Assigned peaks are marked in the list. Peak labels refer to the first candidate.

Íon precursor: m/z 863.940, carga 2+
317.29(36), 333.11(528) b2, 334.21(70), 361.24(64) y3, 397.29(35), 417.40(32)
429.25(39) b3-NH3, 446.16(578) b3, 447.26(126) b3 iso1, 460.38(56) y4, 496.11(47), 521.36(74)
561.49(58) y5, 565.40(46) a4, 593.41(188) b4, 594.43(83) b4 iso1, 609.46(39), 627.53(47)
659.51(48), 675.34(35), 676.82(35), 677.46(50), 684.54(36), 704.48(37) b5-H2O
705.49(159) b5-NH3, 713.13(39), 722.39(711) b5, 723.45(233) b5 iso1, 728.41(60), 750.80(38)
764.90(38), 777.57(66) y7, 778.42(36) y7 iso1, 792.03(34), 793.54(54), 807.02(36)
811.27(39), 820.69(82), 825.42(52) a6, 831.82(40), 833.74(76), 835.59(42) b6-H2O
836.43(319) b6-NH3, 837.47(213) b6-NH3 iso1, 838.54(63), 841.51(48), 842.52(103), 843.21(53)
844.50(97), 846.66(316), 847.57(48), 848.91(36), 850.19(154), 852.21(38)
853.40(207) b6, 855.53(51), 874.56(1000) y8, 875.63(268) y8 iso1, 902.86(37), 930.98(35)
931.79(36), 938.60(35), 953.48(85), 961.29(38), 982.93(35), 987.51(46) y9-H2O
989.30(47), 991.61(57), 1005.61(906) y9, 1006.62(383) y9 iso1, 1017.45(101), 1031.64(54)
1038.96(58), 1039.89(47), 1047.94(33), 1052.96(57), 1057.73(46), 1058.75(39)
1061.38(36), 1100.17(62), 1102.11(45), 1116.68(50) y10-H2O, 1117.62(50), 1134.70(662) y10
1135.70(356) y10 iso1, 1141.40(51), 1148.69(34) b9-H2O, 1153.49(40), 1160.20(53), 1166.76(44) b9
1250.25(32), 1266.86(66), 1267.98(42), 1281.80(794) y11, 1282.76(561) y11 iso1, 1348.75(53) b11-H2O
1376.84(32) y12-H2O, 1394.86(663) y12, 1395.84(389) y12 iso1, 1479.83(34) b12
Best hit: (cam)-FQLFEMPSETVLTK [0.65] or something unlisted [0.35]
Measured neutral mass: 1725.865 Da

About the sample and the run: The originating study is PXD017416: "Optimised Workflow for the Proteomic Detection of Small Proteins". The sample under study is from Bacillus subtilis subsp. subtilis str. 168. Sample conditions: strain: 168 trp+; material: cells; extract: Lys-C digest; method: LTQ Orbitrap Elite, CID. The fragments were produced by CID. MS2 resolution: low (0.5 m/z tolerance).